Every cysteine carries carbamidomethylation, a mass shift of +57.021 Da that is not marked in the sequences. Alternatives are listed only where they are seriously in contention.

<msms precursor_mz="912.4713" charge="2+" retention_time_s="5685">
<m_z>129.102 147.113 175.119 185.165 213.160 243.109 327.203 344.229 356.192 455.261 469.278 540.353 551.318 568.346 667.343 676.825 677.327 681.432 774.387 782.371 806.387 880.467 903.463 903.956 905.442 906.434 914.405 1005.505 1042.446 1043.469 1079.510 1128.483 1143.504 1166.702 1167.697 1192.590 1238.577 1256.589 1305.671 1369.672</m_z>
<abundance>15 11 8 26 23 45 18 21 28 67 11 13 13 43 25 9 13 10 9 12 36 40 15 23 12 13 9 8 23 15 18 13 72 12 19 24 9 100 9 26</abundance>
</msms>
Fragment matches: y_1 (147.113), y_6 (667.343), y_7 (782.371), y_9 (1042.446), y_10 (1143.504), y_11 (1256.589), y_12 (1369.672), y_14++ (806.387), b_2 (213.160), b_3 (327.203), b_4 (455.261), b_5 (568.346), b_6 (681.432), y_1-H2O (129.102), y_10-CH4SO (1079.510), y_11-CH4SO (1192.590), y_11-H2O (1238.577), y_12-CH4SO (1305.671), y_12-NH3++ (676.825), y_14-CH4SO++ (774.387), b_5-NH3 (551.318), a_2 (185.165), a_5 (540.353), p-CH4SO++ (880.467), p-H2O++ (903.463), p-NH3++ (903.956), internal NQ (243.109), internal INQ (356.192), internal INQI (469.278), y_12-NH3++ M+1 (677.327)
Candidates:
  VINQILTEMDGM(ox)STKK (prob. 99%)
Modifications: oxidation on M12; Molecular formula: C76H134N20O27S2; Calculated monoisotopic mass: 1822.9169 Da; Precursor error: +6.1 ppm; Explained intensity: 86%; Bonds covered: 9 of 15; Protein: Transitional endoplasmic reticulum ATPase (VCP, P55072); Residues: 600-615; Organism: Homo sapiens

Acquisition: The specimen is from Homo sapiens. Experimental condition: material: glioblastoma cell line cells. Frag. method: HCD.